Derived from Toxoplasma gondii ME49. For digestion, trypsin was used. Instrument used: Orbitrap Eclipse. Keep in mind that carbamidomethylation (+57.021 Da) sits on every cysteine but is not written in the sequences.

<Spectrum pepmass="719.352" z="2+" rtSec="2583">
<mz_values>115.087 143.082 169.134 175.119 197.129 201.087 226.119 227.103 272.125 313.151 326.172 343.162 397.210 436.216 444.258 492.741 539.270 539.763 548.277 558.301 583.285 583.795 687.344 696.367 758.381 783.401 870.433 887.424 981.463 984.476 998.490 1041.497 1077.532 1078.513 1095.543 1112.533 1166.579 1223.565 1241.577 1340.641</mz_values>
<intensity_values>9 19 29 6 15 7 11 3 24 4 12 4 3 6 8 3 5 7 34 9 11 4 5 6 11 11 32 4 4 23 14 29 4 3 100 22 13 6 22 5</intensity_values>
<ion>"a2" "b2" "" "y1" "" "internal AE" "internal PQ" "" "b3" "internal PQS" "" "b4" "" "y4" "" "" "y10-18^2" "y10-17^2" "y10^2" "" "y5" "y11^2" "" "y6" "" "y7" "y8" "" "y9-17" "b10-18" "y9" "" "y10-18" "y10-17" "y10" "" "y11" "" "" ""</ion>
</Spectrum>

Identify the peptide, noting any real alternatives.
AAEAPQSSLFSSSR
Reliability: very high, 99%

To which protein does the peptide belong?
Nucleoporin FG repeat region protein (TGME49_313430, S8EXW7), residues 539 to 552.

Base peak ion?
At m/z 1095.543: y10, corresponding to the last 10 residues (PQSSLFSSSR), charge 1+.